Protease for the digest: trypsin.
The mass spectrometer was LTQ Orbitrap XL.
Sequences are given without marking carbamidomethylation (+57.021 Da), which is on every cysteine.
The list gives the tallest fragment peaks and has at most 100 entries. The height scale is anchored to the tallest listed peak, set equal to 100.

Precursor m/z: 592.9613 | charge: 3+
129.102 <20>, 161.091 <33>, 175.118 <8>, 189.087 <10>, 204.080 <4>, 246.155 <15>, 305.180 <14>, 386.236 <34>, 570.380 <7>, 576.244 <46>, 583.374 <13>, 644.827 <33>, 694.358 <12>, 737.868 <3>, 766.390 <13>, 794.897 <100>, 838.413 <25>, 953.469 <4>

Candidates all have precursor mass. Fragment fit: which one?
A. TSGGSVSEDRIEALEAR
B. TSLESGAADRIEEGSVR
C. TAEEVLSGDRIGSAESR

The answer is A.

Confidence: 99%
Fragment assignments: 175.118 y(1), 246.155 y(2), 644.827 y(11)++, 694.358 y(12)++, 737.868 y(13)++, 766.390 y(14)++, 794.897 y(15)++, 838.413 y(16)++, 189.087 b(2), 161.091 a(2)